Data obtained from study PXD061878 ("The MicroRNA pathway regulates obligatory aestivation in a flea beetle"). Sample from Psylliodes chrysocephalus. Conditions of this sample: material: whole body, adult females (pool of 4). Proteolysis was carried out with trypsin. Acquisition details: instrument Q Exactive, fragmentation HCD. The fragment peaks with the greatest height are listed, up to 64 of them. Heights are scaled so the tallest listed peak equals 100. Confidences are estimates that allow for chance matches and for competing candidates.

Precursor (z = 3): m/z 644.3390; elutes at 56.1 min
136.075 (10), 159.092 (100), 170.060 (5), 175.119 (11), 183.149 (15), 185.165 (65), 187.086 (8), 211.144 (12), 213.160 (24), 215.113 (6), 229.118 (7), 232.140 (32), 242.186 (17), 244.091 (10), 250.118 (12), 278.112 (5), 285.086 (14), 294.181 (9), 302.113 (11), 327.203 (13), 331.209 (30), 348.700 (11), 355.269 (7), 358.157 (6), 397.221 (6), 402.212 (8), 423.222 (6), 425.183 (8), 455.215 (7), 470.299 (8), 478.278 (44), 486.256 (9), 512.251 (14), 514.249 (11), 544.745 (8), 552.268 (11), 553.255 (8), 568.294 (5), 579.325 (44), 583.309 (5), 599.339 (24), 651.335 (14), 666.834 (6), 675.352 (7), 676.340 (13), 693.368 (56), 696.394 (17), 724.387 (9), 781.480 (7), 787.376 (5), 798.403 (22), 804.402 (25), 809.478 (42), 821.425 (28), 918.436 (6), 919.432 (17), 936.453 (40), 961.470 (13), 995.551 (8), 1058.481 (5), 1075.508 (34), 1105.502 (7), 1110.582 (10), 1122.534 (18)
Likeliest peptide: IKIDEPLWDQNTFVGR 99%
PTMs: none | Formula: C88H135N23O26 | Precursor mass error: +0.2 ppm | Matched intensity: 69% | Backbone bonds with an ion: 14 of 15 | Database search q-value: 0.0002 | Species: Psylliodes chrysocephalus | Observed mass: 1929.995 Da
Marked peaks: {"159.092": "W immonium", "693.368": "y(6)", "478.278": "y(4)", "579.325": "y(5)", "809.478": "b(7)", "936.453": "y(8)", "232.140": "y(2)", "331.209": "y(3)", "821.425": "y(7)", "804.402": "y(7)-NH3", "599.339": "b(5)", "1122.534": "y(9)", "696.394": "b(6)", "919.432": "y(8)-NH3", "242.186": "b(2)", "183.149": "internal-PL-CO", "512.251": "internal-PLWD", "676.340": "y(6)-NH3", "211.144": "internal-PL", "175.119": "y(1)", "348.700": "b(6)++", "302.113": "internal-WD", "1110.582": "b(9)", "244.091": "internal-DQ", "486.256": "internal-KIDE", "402.212": "y(7)-H2O++", "470.299": "b(4)", "553.255": "y(9)-NH3++", "995.551": "b(8)", "781.480": "a(7)", "455.215": "internal-IDEP", "229.118": "internal-ID", "675.352": "y(6)-H2O", "1105.502": "y(9)-NH3", "355.269": "b(3)", "918.436": "y(8)-H2O", "397.221": "internal-PLW", "215.113": "y(2)-NH3", "666.834": "y(11)++"}
Another precursor seems to contribute: LVNYFVEEFK (2+), giving b(2) 213.160, y(2) 294.181, b(3) 327.203, y(3) 423.222, y(4) 552.268, y(5) 651.335, y(6) 798.403, y(7) 961.470, y(8) 1075.508